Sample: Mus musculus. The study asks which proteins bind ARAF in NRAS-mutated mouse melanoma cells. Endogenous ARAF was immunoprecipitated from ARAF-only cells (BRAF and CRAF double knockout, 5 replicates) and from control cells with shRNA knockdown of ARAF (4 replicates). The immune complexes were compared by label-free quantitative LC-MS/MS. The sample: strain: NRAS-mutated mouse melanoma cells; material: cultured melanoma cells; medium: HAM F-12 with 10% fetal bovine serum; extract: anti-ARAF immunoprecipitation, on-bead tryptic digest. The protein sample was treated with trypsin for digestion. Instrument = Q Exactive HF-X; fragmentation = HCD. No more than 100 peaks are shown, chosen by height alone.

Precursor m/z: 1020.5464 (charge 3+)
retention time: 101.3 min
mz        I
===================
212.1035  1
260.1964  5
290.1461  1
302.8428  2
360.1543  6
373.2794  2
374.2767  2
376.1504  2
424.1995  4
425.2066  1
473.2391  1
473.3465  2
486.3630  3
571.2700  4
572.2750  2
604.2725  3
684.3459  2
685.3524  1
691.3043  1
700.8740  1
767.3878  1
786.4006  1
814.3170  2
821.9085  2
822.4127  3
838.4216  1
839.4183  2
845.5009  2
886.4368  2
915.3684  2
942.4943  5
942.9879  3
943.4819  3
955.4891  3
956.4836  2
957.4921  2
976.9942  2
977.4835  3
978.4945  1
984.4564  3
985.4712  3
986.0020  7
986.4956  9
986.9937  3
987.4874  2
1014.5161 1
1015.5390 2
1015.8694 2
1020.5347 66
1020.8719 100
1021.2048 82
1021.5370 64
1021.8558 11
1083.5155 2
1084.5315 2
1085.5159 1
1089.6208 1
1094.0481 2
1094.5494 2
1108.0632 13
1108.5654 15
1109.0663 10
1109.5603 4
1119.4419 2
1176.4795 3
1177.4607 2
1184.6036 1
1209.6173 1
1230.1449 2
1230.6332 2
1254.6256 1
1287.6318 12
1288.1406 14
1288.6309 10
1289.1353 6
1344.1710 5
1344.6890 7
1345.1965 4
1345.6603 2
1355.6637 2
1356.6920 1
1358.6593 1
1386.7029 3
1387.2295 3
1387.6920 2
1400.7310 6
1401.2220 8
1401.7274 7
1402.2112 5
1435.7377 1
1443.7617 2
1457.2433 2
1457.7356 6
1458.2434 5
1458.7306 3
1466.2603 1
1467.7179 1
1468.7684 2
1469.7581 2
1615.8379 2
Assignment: ARNMEEEVAITRIEQLSPFPFDLLLK, probability 90%
Modifications: none
Chemical formula: C138H223N35O41S
Theoretical neutral mass: 3058.6161 Da
Matched intensity: 27%
Bonds covered: 9 of 25
Species: Mus musculus
Ion assignments:
* 260.1964 = y2
* 360.1543 = internal-PFD
* 373.2794 = y3
* 473.2391 = internal-PFDL
* 486.3630 = y4
* 604.2725 = internal-PFPFD
* 821.9085 = b14++
* 822.4127 = b14++ M+1
* 845.5009 = y7
* 942.4943 = b16++
* 942.9879 = b16++ M+1
* 943.4819 = b16++ M+2
* 976.9942 = b17-H2O++
* 977.4835 = b17-NH3++
* 986.0020 = b17++
* 986.4956 = b17++ M+1
* 986.9937 = b17++ M+2
* 987.4874 = b17++ M+3
* 1089.6208 = y9
* 1108.0632 = b19++
* 1108.5654 = b19++ M+1
* 1109.0663 = b19++ M+2
* 1109.5603 = b19++ M+3
* 1230.1449 = b21++
* 1287.6318 = b22++
* 1288.1406 = b22++ M+1
* 1344.1710 = b23++
* 1400.7310 = b24++
* 1401.2220 = b24++ M+1
* 1401.7274 = b24++ M+2
* 1457.2433 = b25++
* 1457.7356 = b25++ M+1
* 1458.2434 = b25++ M+2